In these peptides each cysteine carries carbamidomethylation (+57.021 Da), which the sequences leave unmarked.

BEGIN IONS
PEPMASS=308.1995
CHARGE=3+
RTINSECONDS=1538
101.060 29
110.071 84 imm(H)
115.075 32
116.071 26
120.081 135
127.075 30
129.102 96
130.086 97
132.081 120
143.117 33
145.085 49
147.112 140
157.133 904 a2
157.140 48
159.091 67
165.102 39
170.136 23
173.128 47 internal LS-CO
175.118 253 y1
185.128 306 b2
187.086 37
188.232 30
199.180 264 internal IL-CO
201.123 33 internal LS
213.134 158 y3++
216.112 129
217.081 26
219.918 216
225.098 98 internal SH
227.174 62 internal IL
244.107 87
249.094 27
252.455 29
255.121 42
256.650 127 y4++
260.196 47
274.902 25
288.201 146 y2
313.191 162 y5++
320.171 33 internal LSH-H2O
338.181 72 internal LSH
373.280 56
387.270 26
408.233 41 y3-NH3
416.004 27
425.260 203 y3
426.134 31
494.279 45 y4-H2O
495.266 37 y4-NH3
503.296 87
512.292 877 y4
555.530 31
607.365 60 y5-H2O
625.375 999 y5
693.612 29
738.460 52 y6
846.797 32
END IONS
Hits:
1) LAILSHLR 0.99
Molecular formula: C42H75N13O10
Mass error: +0.7 ppm
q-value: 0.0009
Order taken from the database: L1-A2

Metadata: Sample details: organism: Homo sapiens; material: ancient dental calculus; protein fraction: insoluble (GuHCl). Enzyme: trypsin.